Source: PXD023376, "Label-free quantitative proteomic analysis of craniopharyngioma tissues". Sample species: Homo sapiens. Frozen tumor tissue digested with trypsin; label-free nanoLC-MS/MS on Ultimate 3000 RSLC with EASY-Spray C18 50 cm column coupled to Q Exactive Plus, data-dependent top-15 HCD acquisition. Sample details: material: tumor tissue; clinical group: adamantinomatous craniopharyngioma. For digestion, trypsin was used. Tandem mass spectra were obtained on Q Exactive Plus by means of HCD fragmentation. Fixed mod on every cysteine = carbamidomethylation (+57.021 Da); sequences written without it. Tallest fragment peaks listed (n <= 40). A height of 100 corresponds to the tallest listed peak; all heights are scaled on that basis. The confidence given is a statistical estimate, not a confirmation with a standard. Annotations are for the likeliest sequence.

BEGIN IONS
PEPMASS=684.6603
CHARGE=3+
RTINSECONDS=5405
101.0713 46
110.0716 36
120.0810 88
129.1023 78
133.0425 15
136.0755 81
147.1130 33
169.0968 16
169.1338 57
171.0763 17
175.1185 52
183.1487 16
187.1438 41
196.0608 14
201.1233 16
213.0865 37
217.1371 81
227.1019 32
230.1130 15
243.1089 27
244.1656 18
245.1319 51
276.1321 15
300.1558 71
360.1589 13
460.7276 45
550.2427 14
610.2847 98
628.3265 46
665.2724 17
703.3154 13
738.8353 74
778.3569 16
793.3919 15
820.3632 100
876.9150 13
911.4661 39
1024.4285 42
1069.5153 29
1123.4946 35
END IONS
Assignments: imm. F 120.0810 | imm. C(cam) 133.0425 | imm. Y 136.0755 | int(AP) 169.0968 | y1 175.1185 | int(PD) 213.0865 | b3 300.1558 | y7^2 460.7276 | y10^2 610.2847 | y12^2 703.3154 | y13^2 738.8353 | y14^2 820.3632 | y15^2 876.9150
Candidates:
1. ADLLYAADSPDFCAPNRR (prob. 90%)
Modified residues: only the fixed ones
Molecular formula: C88H134N26O29S
Monoisotopic mass: 2050.9531 Da
Mass error: +2.9 ppm
Explained intensity: 45%
Bonds covered: 7 of 17
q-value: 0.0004
Source protein: Protein Wnt-6 (WNT6, Q9Y6F9)
Species: Homo sapiens
Neutral mass: 2050.959 Da